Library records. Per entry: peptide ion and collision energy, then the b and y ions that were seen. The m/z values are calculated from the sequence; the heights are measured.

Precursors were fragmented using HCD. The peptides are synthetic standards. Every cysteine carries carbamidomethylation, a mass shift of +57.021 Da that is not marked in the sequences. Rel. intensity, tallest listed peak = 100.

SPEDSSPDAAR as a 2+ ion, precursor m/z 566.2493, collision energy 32
175.119:9 y1+
185.092:50 b2+
246.156:4 y2+
265.140:7 y5++
314.135:23 b3+
317.193:29 y3+
429.162:28 b4+
432.220:5 y4+
474.207:1 y9++
516.194:10 b5+
522.733:100 y10++
529.273:77 y5+
603.226:4 b6+
616.305:41 y6+
703.337:76 y7+
815.305:1 b8+
818.364:99 y8+
947.406:81 y9+
957.380:2 b10+
1044.459:3 y10+

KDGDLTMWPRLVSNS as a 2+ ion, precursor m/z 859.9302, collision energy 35
106.050:2 y1+
220.093:6 y2+
244.129:22 b2+
301.151:12 b3+
307.125:5 y3+
406.193:2 y4+
416.178:41 b4+
529.262:13 b5+
600.795:9 b10++
630.309:7 b6+
657.337:6 b11++
675.378:9 y6+
706.871:9 b12++
738.369:4 y13++
750.387:3 b13++
761.350:11 b7+
772.431:100 y7+
807.409:6 b14++
947.429:9 b8+
958.510:54 y8+
1089.551:41 y9+
1190.599:48 y10+
1200.583:2 b10+
1303.683:25 y11+
1418.710:4 y12+
1475.731:9 y13+
1590.758:6 y14+

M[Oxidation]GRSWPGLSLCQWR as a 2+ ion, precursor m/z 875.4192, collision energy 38
175.119:53 y1+
361.198:15 y2+
558.785:9 y9++
649.287:12 y4+
762.372:9 y5+
773.391:9 y12++
801.902:35 y13++
849.404:24 y6+
962.488:9 y7+
1019.509:18 y8+
1116.562:100 y9+
1302.641:15 y10+
1389.673:29 y11+

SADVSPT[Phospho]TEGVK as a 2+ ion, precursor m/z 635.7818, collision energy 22
147.113:4 y1+
274.103:42 b3+
303.203:3 y3+
373.172:31 b4+
406.184:4 y7++
449.700:5 y8++
460.204:21 b5+
499.234:7 y9++
556.747:12 y10++
557.257:4 b6+
811.360:65 y7+
898.392:100 y8+
997.460:13 y9+
1112.487:15 y10+

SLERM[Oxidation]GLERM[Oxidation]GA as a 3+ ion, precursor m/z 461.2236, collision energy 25
147.076:1 y2+
201.123:11 b2+
450.213:4 y4+
486.267:1 b4+
526.752:9 y9++
544.779:1 b9++
579.255:16 y5+
591.274:100 y10++
618.297:3 b10++
646.808:4 b11++
647.816:10 y11++
690.324:5 b6+
692.340:2 y6+
749.361:3 y7+

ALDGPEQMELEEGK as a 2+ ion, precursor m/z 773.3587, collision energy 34
147.113:53 y1+
185.128:70 b2+
204.134:100 y2+
333.177:67 y3+
454.230:14 b5+
462.219:56 y4+
575.304:49 y5+
595.274:41 y10++
704.346:60 y6+
835.387:98 y7+
963.445:38 y8+
1092.488:39 y9+
1189.541:14 y10+
1246.562:21 y11+
1361.589:43 y12+

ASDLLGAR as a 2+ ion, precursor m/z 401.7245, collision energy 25
159.076:31 b2+
175.119:8 y1+
246.156:4 y2+
265.176:2 y5++
274.103:45 b3+
303.178:87 y3+
366.206:2 y7++
387.187:16 b4+
416.262:100 y4+
500.271:3 b5+
529.346:48 y5+
644.373:99 y6+
731.405:29 y7+

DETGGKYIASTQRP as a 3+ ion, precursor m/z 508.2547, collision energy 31
116.071:13 y1+
245.077:59 b2+
251.143:4 y4++
272.172:5 y2+
294.659:3 y5++
346.124:7 b3+
400.230:21 y3+
501.278:31 y4+
532.298:8 y9++
560.809:7 y10++
588.310:86 y5+
589.320:45 y11++
639.844:86 y12++
659.347:100 y6+
751.326:31 b7+
772.431:33 y7+
864.410:10 b8+
935.495:41 y8+

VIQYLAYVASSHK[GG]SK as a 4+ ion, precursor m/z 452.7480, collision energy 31
147.113:12 y1+
213.160:17 b2+
234.145:10 y2+
238.645:3 y3++
263.140:21 y6+++
307.174:6 y4++
341.218:61 b3+
350.690:11 y5++
374.196:4 y9+++
394.206:27 y6++
429.725:100 y7++
476.283:27 y3+
479.259:67 y8++
504.282:39 b4+
560.791:40 y9++
596.309:35 y10++
613.342:17 y4+
617.366:12 b5+
652.852:4 y11++
688.403:10 b6+
700.374:17 y5+
734.383:3 y12++
787.406:40 y6+
851.466:2 b7+
858.443:48 y7+
957.511:12 y8+

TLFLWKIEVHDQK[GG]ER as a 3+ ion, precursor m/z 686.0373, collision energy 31
175.119:19 y1+
215.139:52 b2+
304.162:3 y2+
362.207:38 b3+
463.726:20 y6++
475.292:6 b4+
513.260:22 y7++
546.299:5 y3+
577.781:10 y8++
634.323:31 y9++
661.371:4 b5+
674.358:19 y4+
698.371:61 y10++
755.906:2 b12++
789.385:34 y5+
791.410:100 y11++
847.952:58 y12++
921.487:95 y13++
926.444:22 y6+
978.029:2 y14++
1025.512:14 y7+
1031.592:6 b8+
1130.661:4 b9+
1154.555:16 y8+
1267.639:13 y9+

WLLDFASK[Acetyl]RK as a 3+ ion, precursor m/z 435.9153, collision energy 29
147.113:3 y1+
280.679:2 y4++
300.171:6 b2+
303.214:2 y2+
316.198:7 y5++
389.732:56 y6++
447.246:45 y7++
473.319:5 y3+
503.788:99 y8++
560.330:100 y9++
631.389:27 y5+
778.457:22 y6+
893.484:34 y7+
1006.568:2 y8+

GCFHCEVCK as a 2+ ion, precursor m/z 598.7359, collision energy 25
147.113:42 y1+
218.059:59 b2+
307.143:82 y2+
365.128:13 b3+
406.212:30 y3+
416.676:40 y6++
445.668:5 b7++
490.210:97 y7++
502.187:50 b4+
525.683:7 b8++
535.254:18 y4+
570.225:35 y8++
662.217:22 b5+
695.285:100 y5+
791.260:42 b6+
832.344:95 y6+
890.328:96 b7+
979.412:68 y7+
1050.359:66 b8+

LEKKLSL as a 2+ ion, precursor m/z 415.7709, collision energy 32
132.102:32 y1+
219.134:30 y2+
243.134:27 b2+
294.708:4 y5++
306.708:3 b5++
332.218:6 y3+
350.224:33 b6++
359.229:34 y6++
371.229:9 b3+
460.313:41 y4+
499.324:36 b4+
588.408:100 y5+
612.408:16 b5+
699.440:29 b6+
717.451:66 y6+